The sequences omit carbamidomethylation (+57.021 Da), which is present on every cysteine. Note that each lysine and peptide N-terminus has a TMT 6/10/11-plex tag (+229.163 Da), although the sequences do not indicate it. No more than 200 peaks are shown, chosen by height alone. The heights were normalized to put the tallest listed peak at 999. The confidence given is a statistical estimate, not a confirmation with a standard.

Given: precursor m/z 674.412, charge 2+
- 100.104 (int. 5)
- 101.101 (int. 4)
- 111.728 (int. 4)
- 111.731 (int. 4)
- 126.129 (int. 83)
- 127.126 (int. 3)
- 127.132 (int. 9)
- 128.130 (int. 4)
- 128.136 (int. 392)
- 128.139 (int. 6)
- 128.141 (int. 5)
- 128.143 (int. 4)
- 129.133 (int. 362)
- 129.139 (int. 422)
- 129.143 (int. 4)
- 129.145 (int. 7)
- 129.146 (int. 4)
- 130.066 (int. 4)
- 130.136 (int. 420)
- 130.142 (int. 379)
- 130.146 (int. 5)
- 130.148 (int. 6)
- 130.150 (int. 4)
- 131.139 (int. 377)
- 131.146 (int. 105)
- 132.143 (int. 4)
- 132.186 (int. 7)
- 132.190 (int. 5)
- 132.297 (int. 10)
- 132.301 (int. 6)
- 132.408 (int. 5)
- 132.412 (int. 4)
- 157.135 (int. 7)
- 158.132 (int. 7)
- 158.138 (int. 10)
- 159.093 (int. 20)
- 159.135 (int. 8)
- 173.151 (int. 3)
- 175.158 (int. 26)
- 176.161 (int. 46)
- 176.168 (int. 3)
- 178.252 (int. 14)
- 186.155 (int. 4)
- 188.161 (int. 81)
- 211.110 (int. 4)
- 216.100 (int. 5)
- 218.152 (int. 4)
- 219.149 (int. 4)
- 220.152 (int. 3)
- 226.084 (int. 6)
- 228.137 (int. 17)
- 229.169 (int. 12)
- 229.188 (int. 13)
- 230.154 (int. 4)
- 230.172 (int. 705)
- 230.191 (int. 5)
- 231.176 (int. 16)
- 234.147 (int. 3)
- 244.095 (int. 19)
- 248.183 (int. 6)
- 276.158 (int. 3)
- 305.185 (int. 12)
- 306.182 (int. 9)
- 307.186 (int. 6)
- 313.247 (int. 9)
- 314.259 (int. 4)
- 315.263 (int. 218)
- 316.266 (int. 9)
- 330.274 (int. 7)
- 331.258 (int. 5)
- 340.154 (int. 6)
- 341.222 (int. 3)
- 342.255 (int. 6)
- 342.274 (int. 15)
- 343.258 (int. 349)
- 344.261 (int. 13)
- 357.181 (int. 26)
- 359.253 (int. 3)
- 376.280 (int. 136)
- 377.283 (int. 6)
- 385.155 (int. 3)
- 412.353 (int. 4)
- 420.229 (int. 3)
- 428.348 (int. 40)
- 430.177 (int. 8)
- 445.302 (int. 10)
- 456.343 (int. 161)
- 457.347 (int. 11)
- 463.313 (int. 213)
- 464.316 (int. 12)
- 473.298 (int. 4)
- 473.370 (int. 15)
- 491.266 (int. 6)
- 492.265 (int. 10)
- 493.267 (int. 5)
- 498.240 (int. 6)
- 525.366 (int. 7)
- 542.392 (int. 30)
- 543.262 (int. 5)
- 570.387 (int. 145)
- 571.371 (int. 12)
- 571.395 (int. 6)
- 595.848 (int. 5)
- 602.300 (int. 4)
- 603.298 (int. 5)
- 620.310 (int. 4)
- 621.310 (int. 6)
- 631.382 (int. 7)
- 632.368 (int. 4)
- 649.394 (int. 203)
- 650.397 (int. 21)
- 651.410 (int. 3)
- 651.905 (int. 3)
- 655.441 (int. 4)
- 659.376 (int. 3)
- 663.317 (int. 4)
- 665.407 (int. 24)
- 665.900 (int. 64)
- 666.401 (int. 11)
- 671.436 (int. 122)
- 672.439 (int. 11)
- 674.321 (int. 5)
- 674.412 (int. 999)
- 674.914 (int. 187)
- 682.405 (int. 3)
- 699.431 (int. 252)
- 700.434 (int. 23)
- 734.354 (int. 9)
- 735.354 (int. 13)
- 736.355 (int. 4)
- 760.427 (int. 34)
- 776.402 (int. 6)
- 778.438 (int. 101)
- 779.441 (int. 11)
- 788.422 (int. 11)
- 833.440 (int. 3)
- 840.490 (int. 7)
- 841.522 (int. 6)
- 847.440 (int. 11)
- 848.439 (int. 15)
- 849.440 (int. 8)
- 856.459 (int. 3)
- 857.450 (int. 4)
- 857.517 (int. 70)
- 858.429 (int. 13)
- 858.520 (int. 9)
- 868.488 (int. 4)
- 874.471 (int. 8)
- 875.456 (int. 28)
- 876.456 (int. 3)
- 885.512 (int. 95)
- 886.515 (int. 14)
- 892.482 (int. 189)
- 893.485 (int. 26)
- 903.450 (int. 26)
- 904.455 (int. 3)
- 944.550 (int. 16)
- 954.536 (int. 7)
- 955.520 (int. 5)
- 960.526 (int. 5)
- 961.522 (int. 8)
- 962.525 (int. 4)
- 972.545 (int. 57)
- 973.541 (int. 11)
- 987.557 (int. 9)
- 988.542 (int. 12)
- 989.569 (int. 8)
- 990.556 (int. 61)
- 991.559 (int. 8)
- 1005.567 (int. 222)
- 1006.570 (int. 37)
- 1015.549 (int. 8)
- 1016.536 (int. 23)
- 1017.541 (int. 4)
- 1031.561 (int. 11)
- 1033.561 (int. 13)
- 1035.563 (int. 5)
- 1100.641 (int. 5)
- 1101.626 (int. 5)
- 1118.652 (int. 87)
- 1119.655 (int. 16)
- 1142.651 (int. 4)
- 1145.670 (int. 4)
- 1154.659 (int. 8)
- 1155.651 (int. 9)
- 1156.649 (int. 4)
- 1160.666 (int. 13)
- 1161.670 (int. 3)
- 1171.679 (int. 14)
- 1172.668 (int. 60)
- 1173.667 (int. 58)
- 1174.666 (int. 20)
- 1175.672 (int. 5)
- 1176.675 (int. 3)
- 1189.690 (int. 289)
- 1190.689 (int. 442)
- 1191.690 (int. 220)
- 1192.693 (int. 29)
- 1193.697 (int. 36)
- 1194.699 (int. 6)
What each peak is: [(674.412, "precursor++"), (230.172, "cleaved tag"), (129.139, "tag reporter"), (130.136, "tag reporter"), (128.136, "tag reporter"), (130.142, "tag reporter"), (131.139, "tag reporter"), (129.133, "tag reporter"), (343.258, "b1"), (699.431, "b4"), (1005.567, "y6"), (315.263, "a1"), (463.313, "y2"), (649.394, "y3"), (892.482, "y5"), (674.914, "precursor++ isotope"), (456.343, "b2"), (570.387, "b3"), (376.280, "y1"), (671.436, "a4"), (131.146, "tag reporter"), (778.438, "y4"), (885.512, "b5"), (126.129, "tag reporter"), (857.517, "a5"), (665.900, "precursor-NH3++"), (972.545, "b6"), (428.348, "a2"), (1006.570, "y6 isotope"), (760.427, "y4-H2O"), (542.392, "a3"), (875.456, "y5-NH3"), (893.485, "y5 isotope"), (357.181, "internal LNE"), (665.407, "precursor-H2O++"), (700.434, "b4 isotope"), (650.397, "y3 isotope"), (159.093, "imm W"), (244.095, "internal NE"), (228.137, "internal LN"), (231.176, "cleaved tag isotope"), (944.550, "a6"), (886.515, "b5 isotope"), (344.261, "b1 isotope"), (988.542, "y6-NH3"), (464.316, "y2 isotope"), (973.541, "b6 isotope"), (457.347, "b2 isotope"), (672.439, "a4 isotope"), (666.401, "precursor-NH3++ isotope"), (779.441, "y4 isotope"), (445.302, "y2-H2O"), (987.557, "y6-H2O"), (316.266, "a1 isotope"), (858.520, "a5 isotope"), (127.132, "tag reporter"), (430.177, "internal NEW"), (874.471, "y5-H2O"), (129.145, "tag reporter"), (631.382, "y3-H2O"), (954.536, "b6-H2O"), (130.148, "tag reporter"), (128.139, "tag reporter"), (377.283, "y1 isotope"), (226.084, "internal NE-H2O"), (571.395, "b3 isotope"), (216.100, "internal NE-CO"), (955.520, "b6-NH3"), (130.146, "tag reporter"), (128.141, "tag reporter"), (543.262, "internal LNEW"), (132.143, "tag reporter isotope"), (128.130, "tag reporter"), (129.143, "tag reporter"), (128.143, "tag reporter"), (632.368, "y3-NH3"), (868.488, "b5-NH3"), (359.253, "y1-NH3"), (127.126, "tag reporter"), (682.405, "b4-NH3"), (876.456, "y5-NH3 isotope")]
Likeliest peptide: LLNEWSK, near certain, 99%
Modifications: only the fixed ones
Calculated mass: 1346.7964 Da
From protein: Trigger factor domain protein (Dhaf_0732, B8FW10)
Organism: Desulfitobacterium hafniense
Order not shown by the fragments: none

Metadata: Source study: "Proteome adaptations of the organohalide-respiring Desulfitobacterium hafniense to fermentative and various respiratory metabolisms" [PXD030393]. The origin of the sample is Desulfitobacterium hafniense DCB-2. Recorded for this sample: strain: DCB-2; material: cells; extract: OFF-Gel peptide fraction; fraction: 06. For digestion, trypsin was used. Acquisition: HCD on Orbitrap Fusion Lumos.